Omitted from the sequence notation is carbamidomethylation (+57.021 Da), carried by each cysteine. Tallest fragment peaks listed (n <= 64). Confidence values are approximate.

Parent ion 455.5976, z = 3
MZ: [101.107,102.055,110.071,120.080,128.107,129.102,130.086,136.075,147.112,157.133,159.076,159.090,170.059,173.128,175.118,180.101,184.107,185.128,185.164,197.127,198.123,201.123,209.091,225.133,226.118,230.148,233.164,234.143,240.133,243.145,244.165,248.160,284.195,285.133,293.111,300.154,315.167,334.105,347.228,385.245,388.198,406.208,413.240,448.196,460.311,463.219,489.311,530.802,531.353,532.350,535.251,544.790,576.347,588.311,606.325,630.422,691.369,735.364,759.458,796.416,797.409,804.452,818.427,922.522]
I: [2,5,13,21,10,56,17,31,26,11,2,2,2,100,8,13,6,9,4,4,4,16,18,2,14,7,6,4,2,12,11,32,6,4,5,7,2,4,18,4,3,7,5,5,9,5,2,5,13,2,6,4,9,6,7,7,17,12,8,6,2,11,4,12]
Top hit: SINKYEVAIVTK, 0.99
Modified residues: none | Formula: C62H105N15O19 | Error: -0.1 ppm | Explained intensity: 67% | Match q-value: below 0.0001 | Protein's organism: Mytilus edulis | Neutral mass: 1363.771 Da
Ion assignments: y1 = 147.112, y2 = 248.160, y3 = 347.228, y4 = 460.311, y5 = 531.353, y6 = 630.422, y7 = 759.458, y8 = 922.522, b2 = 201.123, b3 = 315.167, b5 = 606.325, b6 = 735.364, y1-H2O = 129.102, y1-NH3 = 130.086, y2-H2O = 230.148, b5-H2O = 588.311, a2 = 173.128, internal AI-CO = 157.133, internal AI = 185.128, internal NK = 243.145, internal VAI = 284.195, internal YE = 293.111, internal EVA = 300.154, internal AIVT = 385.245, internal NKY = 406.208, internal EVAI = 413.240, internal YEVA = 463.219, internal NKYE = 535.251, Imm-K = 101.107, Imm-E = 102.055, Imm-Y = 136.075

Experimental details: The sample originates from Mytilus edulis. Sample details: material: digestive gland mitochondria; extract: phosphoprotein enrichment; treatment: hypoxia-reoxygenation (10 min anoxia, 15 min reoxygenation). Enzyme used for proteolysis: trypsin. The instrument in this experiment was Q Exactive.